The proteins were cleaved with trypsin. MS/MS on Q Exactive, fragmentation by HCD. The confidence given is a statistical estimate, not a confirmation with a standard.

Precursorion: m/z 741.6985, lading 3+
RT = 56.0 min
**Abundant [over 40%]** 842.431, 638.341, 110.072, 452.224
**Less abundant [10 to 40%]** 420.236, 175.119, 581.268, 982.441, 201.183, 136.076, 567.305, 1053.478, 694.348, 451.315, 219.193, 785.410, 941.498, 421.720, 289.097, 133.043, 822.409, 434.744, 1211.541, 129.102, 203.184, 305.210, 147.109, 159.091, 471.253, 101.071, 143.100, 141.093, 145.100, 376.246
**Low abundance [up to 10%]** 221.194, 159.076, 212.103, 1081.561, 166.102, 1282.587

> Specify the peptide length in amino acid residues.
The peptide has 18 residues.

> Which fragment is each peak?
imm(Q): 101.071
imm(C(cam)): 133.043
imm(Y): 136.076
internal AS: 159.076
y1: 175.119
internal C(cam)Q: 289.097
intact tag: 305.210
b1: 420.236
y4: 452.224
b2: 567.305
y5: 581.268
b3: 638.341
y6: 694.348
b4: 785.410
y7: 822.409
b5: 842.431
b6: 941.498
y8: 982.441
y9: 1053.478
b8-18: 1081.561
y11: 1211.541
y12: 1282.587

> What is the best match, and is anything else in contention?
1) (itraq8)-DFAFGVASAAC(cam)QIEGGYR [99%]

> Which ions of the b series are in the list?
b1, b2, b3, b4, b5 and b6.

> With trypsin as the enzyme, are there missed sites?
None present.

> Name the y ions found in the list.
y1, y4, y5, y6, y7, y8, y9, y11 and y12.